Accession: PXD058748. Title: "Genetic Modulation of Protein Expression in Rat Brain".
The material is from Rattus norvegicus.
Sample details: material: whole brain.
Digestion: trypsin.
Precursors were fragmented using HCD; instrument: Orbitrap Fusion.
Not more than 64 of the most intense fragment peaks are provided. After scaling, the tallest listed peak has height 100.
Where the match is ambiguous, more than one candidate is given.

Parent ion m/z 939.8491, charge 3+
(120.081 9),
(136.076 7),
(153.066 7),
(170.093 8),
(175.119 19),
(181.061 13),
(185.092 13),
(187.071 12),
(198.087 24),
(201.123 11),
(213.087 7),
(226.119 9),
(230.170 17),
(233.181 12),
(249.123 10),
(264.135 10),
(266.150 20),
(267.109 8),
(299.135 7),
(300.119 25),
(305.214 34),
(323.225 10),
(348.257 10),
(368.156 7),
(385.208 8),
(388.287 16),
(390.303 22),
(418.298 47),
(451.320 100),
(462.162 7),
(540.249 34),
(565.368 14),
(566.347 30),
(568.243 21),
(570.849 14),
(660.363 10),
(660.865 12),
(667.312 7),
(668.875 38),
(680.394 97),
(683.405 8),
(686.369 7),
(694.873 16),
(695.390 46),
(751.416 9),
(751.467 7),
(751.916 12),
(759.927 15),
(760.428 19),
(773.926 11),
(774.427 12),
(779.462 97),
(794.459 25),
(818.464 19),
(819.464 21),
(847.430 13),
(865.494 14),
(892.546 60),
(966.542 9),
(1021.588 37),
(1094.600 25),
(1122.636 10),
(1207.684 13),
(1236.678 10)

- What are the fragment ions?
  451.320: y1, 566.347: y2, 695.390: y3, 794.459: y4, 865.494: y5, 966.542: y6, 1094.600: y8, 1207.684: y9, 418.298: b1, 565.368: b2, 680.394: b3, 779.462: b4, 892.546: b5, 1021.588: b6, 1122.636: b7, 1236.678: b8, 390.303: a1, 751.467: a4, 120.081: imm F, 305.214: intact tag

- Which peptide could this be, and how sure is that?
  [TMTpro]-IFDVIETNM[Oxidation]NLIGATAVEDK[TMTpro]
Confidence in the match: very high, 99%

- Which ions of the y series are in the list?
  y1, y2, y3, y4, y5, y6, y8 and y9.

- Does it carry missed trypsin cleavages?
  None present.

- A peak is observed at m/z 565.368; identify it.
  m/z 565.368 is assigned as b2, that is, the first 2 residues (IF), charge 1+.